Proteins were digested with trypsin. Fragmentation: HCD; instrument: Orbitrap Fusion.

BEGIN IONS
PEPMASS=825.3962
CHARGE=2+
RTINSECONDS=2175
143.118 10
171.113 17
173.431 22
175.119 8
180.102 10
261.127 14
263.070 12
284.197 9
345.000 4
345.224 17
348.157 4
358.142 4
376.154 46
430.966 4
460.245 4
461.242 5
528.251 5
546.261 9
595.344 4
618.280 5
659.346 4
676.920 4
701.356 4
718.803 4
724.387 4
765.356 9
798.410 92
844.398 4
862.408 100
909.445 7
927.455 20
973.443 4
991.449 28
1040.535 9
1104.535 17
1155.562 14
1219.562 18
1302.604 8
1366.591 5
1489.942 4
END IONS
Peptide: AVLM[Oxidation]DLEPGTM[Oxidation]DAVR
Reliability: 98%
Mods: oxidation on M4 and oxidation on M11
Bond coverage: 9 of 14
Neutral mass: 1648.778 Da
Interpreted peaks: 143.12 [a2]; 171.11 [b2]; 175.12 [y1]; 261.13 [LM[Oxidation] internal]; 263.07 [M[Oxidation]D internal]; 284.20 [b3]; 345.22 [y3]; 376.15 [LM[Oxidation]D internal]; 528.25 [b5-H2O]; 546.26 [b5]; 595.34 [b6-CH4SO]; 659.35 [b6]; 701.36 [y7-CH4SO]; 724.39 [b7-CH4SO]; 765.36 [y7]; 798.41 [y8-CH4SO]; 844.40 [y8-H2O]; 862.41 [y8]; 927.46 [y9-CH4SO]; 973.44 [y9-H2O]; 991.45 [y9]; 1040.54 [y10-CH4SO]; 1104.54 [y10]; 1155.56 [y11-CH4SO]; 1219.56 [y11]; 1302.60 [y12-CH4SO]; 1366.59 [y12]